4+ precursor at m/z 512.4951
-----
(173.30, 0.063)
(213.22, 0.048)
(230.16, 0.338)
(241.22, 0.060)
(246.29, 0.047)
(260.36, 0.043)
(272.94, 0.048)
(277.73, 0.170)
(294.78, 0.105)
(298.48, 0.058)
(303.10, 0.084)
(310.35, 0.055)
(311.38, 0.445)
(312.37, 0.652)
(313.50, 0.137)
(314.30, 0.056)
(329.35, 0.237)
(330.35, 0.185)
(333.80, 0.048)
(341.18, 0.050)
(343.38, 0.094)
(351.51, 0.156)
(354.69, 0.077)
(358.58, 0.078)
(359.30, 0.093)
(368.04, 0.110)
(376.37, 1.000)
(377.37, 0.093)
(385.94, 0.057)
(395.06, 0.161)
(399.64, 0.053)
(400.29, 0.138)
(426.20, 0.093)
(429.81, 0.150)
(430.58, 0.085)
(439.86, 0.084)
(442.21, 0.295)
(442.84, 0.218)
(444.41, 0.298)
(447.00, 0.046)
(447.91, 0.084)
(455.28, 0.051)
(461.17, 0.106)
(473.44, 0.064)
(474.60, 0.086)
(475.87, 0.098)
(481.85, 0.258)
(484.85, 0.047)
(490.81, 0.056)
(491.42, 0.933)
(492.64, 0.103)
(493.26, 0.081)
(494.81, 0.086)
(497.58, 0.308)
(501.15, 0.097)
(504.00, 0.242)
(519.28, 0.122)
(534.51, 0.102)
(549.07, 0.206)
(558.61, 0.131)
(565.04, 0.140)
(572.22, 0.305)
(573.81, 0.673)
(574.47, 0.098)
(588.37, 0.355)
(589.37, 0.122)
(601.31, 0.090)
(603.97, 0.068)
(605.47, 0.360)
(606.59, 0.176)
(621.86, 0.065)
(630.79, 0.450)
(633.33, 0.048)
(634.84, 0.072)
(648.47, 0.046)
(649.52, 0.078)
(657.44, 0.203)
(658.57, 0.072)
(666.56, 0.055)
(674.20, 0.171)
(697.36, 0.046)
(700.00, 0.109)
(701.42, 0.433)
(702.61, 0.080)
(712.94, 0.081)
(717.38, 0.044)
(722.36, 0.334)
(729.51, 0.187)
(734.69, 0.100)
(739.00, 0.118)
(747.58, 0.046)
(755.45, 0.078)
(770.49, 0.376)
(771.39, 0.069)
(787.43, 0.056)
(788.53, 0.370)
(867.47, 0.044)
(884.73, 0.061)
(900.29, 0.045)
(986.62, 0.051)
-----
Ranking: {"[TMT6plex]-DFPGSEPYHSAESK[TMT6plex] and a potassium ion in place of a proton (+37.956 Da), position not fixed by the fragments": "85%"}
Source protein: Septin-4 (Septin4, P28661) | Protein positions: 40-53 | Measured neutral mass: 2045.951 Da
Identified fragments: 351.51 is y4^2+, 359.30 is y1-NH3, 376.37 is y1, 377.37 is y1 isotope, 630.79 is b9^2+, 674.20 is b10^2+, 701.42 is y4, 702.61 is y4 isotope, 788.53 is y5

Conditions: The sample comes from Mus musculus. Protein digestion was performed with trypsin. Peptides were fragmented with CID and the spectra were recorded on Orbitrap Fusion. Fragments were measured at unit resolution, so match them within 0.5 m/z.